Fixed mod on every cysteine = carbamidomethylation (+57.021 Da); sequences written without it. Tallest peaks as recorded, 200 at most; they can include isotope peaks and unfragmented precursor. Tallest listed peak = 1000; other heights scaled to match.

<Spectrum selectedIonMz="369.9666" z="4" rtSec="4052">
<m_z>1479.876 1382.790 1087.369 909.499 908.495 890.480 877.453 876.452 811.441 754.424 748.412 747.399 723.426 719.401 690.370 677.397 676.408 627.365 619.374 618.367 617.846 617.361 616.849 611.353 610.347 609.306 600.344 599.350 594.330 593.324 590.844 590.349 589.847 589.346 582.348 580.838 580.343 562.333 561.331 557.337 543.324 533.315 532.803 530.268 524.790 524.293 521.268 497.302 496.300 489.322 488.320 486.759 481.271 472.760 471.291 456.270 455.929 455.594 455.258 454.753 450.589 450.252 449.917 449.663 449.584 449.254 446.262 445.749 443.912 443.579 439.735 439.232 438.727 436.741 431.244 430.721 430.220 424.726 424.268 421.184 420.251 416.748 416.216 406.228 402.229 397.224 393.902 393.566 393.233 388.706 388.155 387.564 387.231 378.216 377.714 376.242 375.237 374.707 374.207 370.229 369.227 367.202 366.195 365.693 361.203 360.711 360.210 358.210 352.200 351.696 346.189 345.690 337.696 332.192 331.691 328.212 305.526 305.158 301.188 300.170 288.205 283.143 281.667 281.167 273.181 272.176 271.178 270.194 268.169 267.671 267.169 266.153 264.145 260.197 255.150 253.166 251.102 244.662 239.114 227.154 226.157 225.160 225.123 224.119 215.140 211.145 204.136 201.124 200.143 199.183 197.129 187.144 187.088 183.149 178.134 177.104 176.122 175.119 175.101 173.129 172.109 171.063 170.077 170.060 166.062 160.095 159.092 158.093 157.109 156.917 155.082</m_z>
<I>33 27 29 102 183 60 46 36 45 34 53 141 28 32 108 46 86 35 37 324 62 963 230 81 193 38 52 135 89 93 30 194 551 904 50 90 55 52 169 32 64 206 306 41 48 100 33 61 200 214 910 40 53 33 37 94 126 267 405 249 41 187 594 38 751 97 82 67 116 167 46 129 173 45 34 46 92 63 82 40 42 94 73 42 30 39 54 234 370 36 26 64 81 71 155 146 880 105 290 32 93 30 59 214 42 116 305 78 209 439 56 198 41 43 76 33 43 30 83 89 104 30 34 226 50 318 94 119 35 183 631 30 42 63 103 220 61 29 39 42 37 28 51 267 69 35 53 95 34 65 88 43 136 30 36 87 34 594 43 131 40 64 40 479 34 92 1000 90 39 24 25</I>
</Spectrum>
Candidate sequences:
  LWLRPGHELSIR (confidence 99%)
Chemical formula: C68H109N21O16 | Calculated mass: 1475.8361 Da | Error: +0.8 ppm | Explained intensity: 50% | Cleavages seen: 11 of 11 | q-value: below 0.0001 | Species: Bombyx mori | Measured neutral mass: 1475.837 Da | Order not shown by the fragments: none
Peak annotations: 155.082 is int PG, 157.109 is y1-H2O+, 158.093 is y1-NH3+, 159.092 is imm. W, 160.095 is imm. W iso1, 173.129 is int LS-CO, 175.119 is y1+, 176.122 is y1+ iso1, 201.124 is int LS, 244.662 is y4++, 270.194 is y2-H2O+, 271.178 is y2-NH3+, 272.176 is a2+, 273.181 is a2+ iso1, 288.205 is y2+, 300.170 is b2+, 358.210 is y3-NH3+, 375.237 is y3+, 376.242 is y3+ iso1, 377.714 is y6++, 378.216 is y6++ iso1, 393.233 is y10+++, 393.566 is y10+++ iso1, 393.902 is y10+++ iso2, 397.224 is b10+++, 406.228 is y7++, 421.184 is int PGHE, 424.268 is int LRPG, 445.749 is y8-H2O++, 454.753 is y8++, 455.258 is y11+++, 455.594 is y11+++ iso1, 455.929 is y11+++ iso2, 456.270 is int WLR, 471.291 is y4-NH3+, 486.759 is b8-NH3++, 488.320 is y4+, 489.322 is y4+ iso1, 524.293 is y9-NH3++, 524.790 is y9-NH3++ iso1, 532.803 is y9++, 580.343 is y10-H2O++, 580.838 is y10-NH3++, 589.346 is y10++, 589.847 is y10++ iso1, 590.349 is y10++ iso2, 599.350 is y5-H2O+, 600.344 is y5-NH3+, 617.361 is y5+, 618.367 is y5+ iso1, 619.374 is y5+ iso2, 723.426 is b6+, 754.424 is y6+, 811.441 is y7+, 890.480 is y8-H2O+, 908.495 is y8+, 909.499 is y8+ iso1

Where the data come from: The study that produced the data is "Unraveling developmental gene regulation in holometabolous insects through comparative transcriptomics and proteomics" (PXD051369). The sample was taken from Bombyx mori. The sample: material: whole animal; time: pupa, day 3 post-pupation; stage: pupa. Enzyme: trypsin. Acquisition: HCD on Orbitrap Exploris 480.